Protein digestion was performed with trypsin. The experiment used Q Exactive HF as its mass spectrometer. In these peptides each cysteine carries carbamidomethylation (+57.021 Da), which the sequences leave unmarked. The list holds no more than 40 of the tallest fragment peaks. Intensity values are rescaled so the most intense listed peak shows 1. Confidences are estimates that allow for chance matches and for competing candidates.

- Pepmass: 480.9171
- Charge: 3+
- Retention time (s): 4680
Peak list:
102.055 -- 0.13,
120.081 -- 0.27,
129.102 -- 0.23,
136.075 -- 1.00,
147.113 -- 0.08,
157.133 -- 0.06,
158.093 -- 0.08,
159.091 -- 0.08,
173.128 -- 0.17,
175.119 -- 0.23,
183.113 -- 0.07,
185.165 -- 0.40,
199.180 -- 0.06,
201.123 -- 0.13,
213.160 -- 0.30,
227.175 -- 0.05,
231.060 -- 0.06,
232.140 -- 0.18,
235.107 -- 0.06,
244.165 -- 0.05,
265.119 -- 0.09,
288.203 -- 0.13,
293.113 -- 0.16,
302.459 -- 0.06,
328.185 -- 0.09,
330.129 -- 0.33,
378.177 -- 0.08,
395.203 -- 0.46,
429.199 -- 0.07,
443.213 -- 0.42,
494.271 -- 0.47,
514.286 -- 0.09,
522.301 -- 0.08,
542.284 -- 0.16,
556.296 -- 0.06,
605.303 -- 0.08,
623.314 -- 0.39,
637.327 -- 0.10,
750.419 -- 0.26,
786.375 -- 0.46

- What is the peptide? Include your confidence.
  LVDDVIYEVYGR
Posterior probability: 99%

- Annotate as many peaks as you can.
  m/z 136.075: imm Y
m/z 494.271: y4+
m/z 395.203: y3+
m/z 786.375: y6+
m/z 443.213: b4+
m/z 185.165: a2+
m/z 623.314: y5+
m/z 330.129: internal VDD
m/z 213.160: b2+
m/z 175.119: y1+
m/z 232.140: y2+
m/z 542.284: b5+
m/z 293.113: internal YE
m/z 102.055: imm E
m/z 265.119: internal YE-CO
m/z 514.286: a5+
m/z 328.185: b3+
m/z 158.093: y1-NH3+
m/z 378.177: y3-NH3+
m/z 605.303: y5-H2O+
m/z 429.199: internal VDDV
m/z 231.060: internal DD

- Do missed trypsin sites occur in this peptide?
  None present.

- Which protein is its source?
  Translationally-controlled tumor protein homolog (100118434, A0A7M7H9E7), residues 22 to 33.